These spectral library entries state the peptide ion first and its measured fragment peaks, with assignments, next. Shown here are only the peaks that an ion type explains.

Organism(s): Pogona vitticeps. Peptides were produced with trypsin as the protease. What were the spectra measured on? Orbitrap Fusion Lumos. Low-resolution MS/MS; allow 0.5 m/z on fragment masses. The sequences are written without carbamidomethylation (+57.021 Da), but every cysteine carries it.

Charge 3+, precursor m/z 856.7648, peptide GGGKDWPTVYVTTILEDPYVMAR
• 531.42: 21 "b10++"
• 581.05: 16 "b11++"
• 601.35: 18 "b6"
• 672.91: 17 "b13-H2O++"
• 736.42: 93 "y6"
• 851.52: 59 "y7"
• 898.45: 41 "b9"
• 956.74: 100 "b18-H2O++"
• 980.50: 67 "y8"
• 1061.43: 42 "b10"
• 1068.65: 14 "y18-H2O++"
• 1093.54: 100 "y9"
• 1160.66: 17 "b11"
• 1206.63: 32 "y10"
• 1307.71: 22 "y11"
• 1408.78: 20 "y12"
Estimated confidence: 99%

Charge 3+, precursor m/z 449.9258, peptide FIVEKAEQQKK
• 233.19: 41 "a2"
• 261.19: 7 "b2"
• 430.35: 28 "y7++"
• 486.00: 16 "y8-H2O++"
• 494.90: 21 "y8++"
• 528.34: 10 "b9-H2O++"
• 531.49: 5 "y4"
• 535.51: 8 "y9-H2O++"
• 537.26: 37 "b9++"
• 544.45: 100 "y9++"
• 601.01: 22 "y10++"
• 660.41: 9 "y5"
• 713.42: 5 "y6-H2O"
• 731.48: 22 "y6"
• 842.49: 4 "y7-NH3"
• 859.50: 19 "y7"
• 988.55: 11 "y8"
Estimated confidence: 99%

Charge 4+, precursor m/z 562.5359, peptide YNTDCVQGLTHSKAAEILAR
• 261.11: 9 "b2-NH3"
• 278.10: 18 "b2"
• 359.34: 11 "y3"
• 456.46: 11 "y13+++"
• 472.39: 9 "y4"
• 499.27: 8 "y14+++"
• 532.30: 9 "y15+++"
• 548.48: 18 "y10++"
• 558.36: 21 "prec-H2O++++"
• 585.50: 24 "y16+++"
• 599.00: 34 "y11++"
• 601.50: 11 "y5"
• 655.54: 12 "y12++"
• 657.56: 31 "y18+++"
• 672.54: 9 "y6"
• 674.90: 15 "y13-H2O++"
• 684.08: 100 "y13++"
• 695.56: 8 "y19+++"
• 743.51: 15 "y7"
• 748.12: 69 "y14++"
• 797.70: 44 "y15++"
• 871.49: 9 "y8"
• 877.74: 39 "y16++"
• 935.16: 29 "y17++"
• 958.58: 13 "y9"
Estimated confidence: 99%